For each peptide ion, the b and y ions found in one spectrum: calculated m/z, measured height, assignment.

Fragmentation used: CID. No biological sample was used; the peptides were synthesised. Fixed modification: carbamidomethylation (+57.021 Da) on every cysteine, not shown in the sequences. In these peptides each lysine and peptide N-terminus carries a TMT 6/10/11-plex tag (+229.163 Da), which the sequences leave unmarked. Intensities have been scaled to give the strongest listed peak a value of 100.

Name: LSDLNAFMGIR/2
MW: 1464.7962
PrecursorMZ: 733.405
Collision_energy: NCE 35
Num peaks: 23
288.203 2 y2
343.254 17 b1
345.224 4 y3
404.710 1 y7++
430.286 9 b2
461.252 1 y8++
476.265 5 y4
518.766 3 y9++
545.313 93 b3
562.282 4 y10++
623.333 37 y5
658.397 15 b4
694.370 12 y6
772.440 14 b5
808.413 12 y7
843.477 26 b6
921.497 100 y8
990.546 21 b7
1036.524 13 y9
1121.586 12 b8
1123.556 40 y10
1178.608 15 b9
1291.692 11 b10

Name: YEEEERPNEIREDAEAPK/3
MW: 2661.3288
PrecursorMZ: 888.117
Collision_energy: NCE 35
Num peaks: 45
372.726 3 y5++
376.276 28 y1
393.234 3 b1
430.240 3 y6++
473.328 47 y2
494.761 3 y7++
522.276 14 b2
533.256 5 b6++
544.366 31 y3
572.812 7 y8++
581.783 2 b7++
629.354 76 y9++
638.804 7 b8++
651.319 16 b3
673.408 14 y4
693.875 5 y10++
703.325 10 b9++
744.445 100 y5
750.896 3 y11++
759.867 5 b10++
780.361 40 b4
799.423 28 y12++
837.918 24 b11++
859.472 28 y6
877.473 33 y13++
902.439 12 b12++
909.404 24 b5
941.995 19 y14++
959.953 78 b13++
988.515 14 y7
995.471 12 b14++
1006.516 10 y15++
1059.993 21 b15++
1065.505 14 b6
1071.037 14 y16++
1095.511 12 b16++
1135.559 7 y17++
1144.037 2 b17++
1144.616 10 y8
1162.558 2 b7
1257.700 5 y9
1276.601 3 b8
1405.643 33 b9
1500.786 2 y11
1597.838 5 y12

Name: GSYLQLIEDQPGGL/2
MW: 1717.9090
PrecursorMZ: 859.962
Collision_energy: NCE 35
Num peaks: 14
343.198 75 y4
471.256 8 y5
537.287 5 b3
586.283 8 y6
650.371 12 b4
715.326 40 y7
778.430 18 b5
891.514 20 b6
941.494 8 y9
1004.598 75 b7
1069.552 8 y10
1133.640 22 b8
1248.667 10 b9
1376.726 100 b10

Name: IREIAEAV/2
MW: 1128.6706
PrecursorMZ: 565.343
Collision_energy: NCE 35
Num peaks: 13
189.123 4 y2
343.254 3 b1
371.245 5 b4++
406.763 13 b5++
471.285 89 b6++
499.355 3 b2
506.803 100 b7++
628.398 3 b3
741.482 4 b4
787.431 6 y7
812.519 7 b5
941.562 17 b6
1012.599 7 b7

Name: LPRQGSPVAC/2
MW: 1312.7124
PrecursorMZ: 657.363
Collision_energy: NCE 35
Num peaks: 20
250.086 12 y2
343.254 30 b1
349.154 2 y3
391.248 2 b5++
434.764 9 b6++
440.307 1 b2
446.207 12 y4
483.290 8 b7++
486.240 1 y9++
533.239 60 y5
568.343 100 b9++
590.260 3 y6
596.408 12 b3
724.467 3 b4
781.488 4 b5
868.520 10 b6
874.420 2 y8
971.473 83 y9
1064.641 15 b8
1135.678 12 b9